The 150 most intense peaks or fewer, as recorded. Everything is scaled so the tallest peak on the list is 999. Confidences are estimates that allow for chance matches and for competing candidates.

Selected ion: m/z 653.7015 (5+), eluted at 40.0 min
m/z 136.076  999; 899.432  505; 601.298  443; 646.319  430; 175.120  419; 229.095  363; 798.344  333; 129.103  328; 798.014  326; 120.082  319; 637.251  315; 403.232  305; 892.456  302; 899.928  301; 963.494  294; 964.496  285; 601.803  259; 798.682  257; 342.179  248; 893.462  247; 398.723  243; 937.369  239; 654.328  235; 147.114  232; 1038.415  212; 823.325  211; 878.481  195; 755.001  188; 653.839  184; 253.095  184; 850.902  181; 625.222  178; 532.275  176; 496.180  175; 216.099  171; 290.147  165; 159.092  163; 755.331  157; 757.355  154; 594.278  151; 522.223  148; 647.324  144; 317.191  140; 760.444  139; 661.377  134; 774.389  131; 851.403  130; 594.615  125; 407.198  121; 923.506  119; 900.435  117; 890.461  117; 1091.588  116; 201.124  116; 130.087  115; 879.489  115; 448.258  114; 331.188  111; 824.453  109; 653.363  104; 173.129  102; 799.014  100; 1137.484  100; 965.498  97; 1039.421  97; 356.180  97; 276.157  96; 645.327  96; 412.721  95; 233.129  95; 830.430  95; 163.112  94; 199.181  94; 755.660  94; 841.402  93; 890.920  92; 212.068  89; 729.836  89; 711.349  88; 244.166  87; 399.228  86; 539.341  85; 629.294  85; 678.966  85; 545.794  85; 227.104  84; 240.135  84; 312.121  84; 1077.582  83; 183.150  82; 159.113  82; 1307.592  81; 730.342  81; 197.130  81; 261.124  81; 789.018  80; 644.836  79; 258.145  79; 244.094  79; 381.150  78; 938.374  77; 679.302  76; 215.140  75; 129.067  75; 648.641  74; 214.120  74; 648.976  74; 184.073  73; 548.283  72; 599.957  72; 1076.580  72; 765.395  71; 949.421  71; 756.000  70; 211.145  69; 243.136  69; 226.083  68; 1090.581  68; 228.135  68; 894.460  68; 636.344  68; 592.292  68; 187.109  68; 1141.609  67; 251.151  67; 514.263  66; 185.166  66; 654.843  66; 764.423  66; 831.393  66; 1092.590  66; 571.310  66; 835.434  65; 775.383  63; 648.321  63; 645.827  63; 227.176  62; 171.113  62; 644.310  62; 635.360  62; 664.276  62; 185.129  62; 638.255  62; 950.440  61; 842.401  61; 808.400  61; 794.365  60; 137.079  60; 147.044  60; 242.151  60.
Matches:
1. HDGADETSEKEQQEAIEHIDEVQNEIDR | 99%
Chemical formula: C132H206N40O57; Monoisotopic mass: 3263.4451 Da; Error: +8.0 ppm; Matched intensity: 23%; Protein match: Isoform 2 of Protein SET (SET, Q01105-2); Location: 17-44; Organism: Homo sapiens; Measured neutral mass: 3263.471 Da
Fragment matches: 175.120 y1; 290.147 y2; 403.232 y3; 532.275 y4; 646.319 y5; 253.095 b2; 381.150 b4; 496.180 b5; 625.222 b6; 664.276 b12^2; 949.421 b17^2; 678.966 b18^3; 755.001 b20^3; 798.014 b21^3; 514.263 y4-H2O; 629.294 y5-NH3; 757.355 y6-NH3; 244.094 internal-DGA; 342.179 internal-VQN; 647.324 y5 13C; 679.302 b18^3 13C; 755.331 b20^3 13C; 755.660 b20^3 13C2; 756.000 b20^3 13C3; 798.344 b21^3 13C; 798.682 b21^3 13C2; 799.014 b21^3 13C3

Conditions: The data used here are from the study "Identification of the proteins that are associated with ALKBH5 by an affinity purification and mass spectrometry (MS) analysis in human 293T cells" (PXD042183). The sample analysed here came from Homo sapiens. Experimental condition: strain: HEK293T; material: nuclear extract; genotype: overexpression of HA-tagged ALKBH5; treatment: anti-HA affinity purification (bait HA-ALKBH5); medium: DMEM with 10% fetal bovine serum; extract: anti-HA immunoprecipitate, in-gel. Proteins were digested with trypsin. Fragmentation by HCD; spectra measured on Q Exactive.